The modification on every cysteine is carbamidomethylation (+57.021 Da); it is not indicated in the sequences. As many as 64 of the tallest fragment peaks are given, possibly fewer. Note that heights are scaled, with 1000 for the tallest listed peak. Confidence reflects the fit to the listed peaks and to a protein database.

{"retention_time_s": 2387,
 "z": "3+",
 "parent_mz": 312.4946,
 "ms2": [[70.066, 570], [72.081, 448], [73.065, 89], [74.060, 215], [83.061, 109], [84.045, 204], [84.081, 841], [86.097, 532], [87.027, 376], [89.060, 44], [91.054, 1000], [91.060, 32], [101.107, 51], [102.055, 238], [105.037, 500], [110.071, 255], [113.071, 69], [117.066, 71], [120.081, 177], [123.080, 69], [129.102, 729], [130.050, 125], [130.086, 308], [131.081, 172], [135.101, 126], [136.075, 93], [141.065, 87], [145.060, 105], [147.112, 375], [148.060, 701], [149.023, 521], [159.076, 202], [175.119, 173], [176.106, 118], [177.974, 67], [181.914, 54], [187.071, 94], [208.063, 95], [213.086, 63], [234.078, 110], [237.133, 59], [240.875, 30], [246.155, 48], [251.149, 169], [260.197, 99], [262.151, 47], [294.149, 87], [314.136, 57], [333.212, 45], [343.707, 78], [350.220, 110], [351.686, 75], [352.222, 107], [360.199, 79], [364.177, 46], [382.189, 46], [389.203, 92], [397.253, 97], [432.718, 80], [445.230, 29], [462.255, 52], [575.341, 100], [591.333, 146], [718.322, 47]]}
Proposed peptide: ASGEGHHLK (confidence 99%)
Mods: none; Molecular formula: C39H62N14O13; Calculated mass: 934.4621 Da; Backbone bonds with an ion: 6 of 8; Observed mass: 934.462 Da; Order not fixed by the main ion series: G3-E4, G5-H6
Fragment ions: 147.112 (y1); 74.060 (y1++); 260.197 (y2); 397.253 (y3); 591.333 (y5); 389.203 (y7++); 432.718 (y8++); 159.076 (b2); 129.102 (y1-H2O); 130.086 (y1-NH3); 351.686 (y6-H2O++); 141.065 (b2-H2O); 131.081 (a2); 445.230 (internal GHHL); 84.045 (immonium E-H2O); 84.081 (immonium K-NH3); 86.097 (immonium L/I); 101.107 (immonium K); 102.055 (immonium E); 110.071 (immonium H)

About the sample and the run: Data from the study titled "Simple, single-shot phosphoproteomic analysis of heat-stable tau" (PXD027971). Species in the dataset: Macaca mulatta and Rattus norvegicus. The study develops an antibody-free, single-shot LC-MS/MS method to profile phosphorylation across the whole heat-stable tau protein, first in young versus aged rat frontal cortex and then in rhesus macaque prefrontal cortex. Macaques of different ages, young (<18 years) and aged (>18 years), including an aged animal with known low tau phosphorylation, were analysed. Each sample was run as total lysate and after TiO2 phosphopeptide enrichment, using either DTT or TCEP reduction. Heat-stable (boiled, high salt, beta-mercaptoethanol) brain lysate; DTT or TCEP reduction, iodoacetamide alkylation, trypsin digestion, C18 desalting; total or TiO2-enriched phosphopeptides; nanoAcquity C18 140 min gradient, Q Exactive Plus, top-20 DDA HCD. Peptides were generated by digestion with trypsin.